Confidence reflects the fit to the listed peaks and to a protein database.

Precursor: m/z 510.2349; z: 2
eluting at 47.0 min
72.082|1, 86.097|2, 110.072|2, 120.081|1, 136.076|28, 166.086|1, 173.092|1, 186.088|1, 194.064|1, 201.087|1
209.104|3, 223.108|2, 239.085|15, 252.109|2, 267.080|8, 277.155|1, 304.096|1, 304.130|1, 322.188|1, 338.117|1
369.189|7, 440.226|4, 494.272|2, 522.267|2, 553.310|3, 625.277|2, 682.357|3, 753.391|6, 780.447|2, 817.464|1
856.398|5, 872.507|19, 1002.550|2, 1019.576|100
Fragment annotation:
  369.19 y3 +HNV
  440.23 y4 +A
  553.31 y5 +I
  277.16 y5 2+
  682.36 y6 +E
  753.39 y7 +A
  856.40 y8 +C
  267.08 b2 +YC
  338.12 b3 +A
  239.09 a2
  304.10 internal CAE
  322.19 internal IAH
  72.08 imm V
  86.10 imm L/I
  110.07 imm H
  136.08 imm Y
What it could be:
1. YCAEIAHNV (prob. 99%)
PTMs: none
Monoisotopic mass: 1018.4542 Da
Precursor error: +1.0 ppm
Intensity explained: 38%
Protein match: Large ribosomal subunit protein eL32 (RPL32, P62910)
Precursor neutral mass: 1018.455 Da
Residues the ladder does not order: H7-V9

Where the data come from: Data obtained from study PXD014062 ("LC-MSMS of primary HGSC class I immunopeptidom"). Taxon: Homo sapiens. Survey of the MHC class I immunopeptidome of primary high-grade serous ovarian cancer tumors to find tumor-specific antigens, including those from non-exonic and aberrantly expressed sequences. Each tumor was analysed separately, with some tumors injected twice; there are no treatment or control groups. Sample conditions: material: ovarian tumor tissue; clinical group: high-grade serous ovarian carcinoma; extract: MHC class I immunoprecipitated peptides (W6/32). Was there a digestion step? No, the peptides were measured without protease treatment. Mass spectrometer: Q Exactive HF.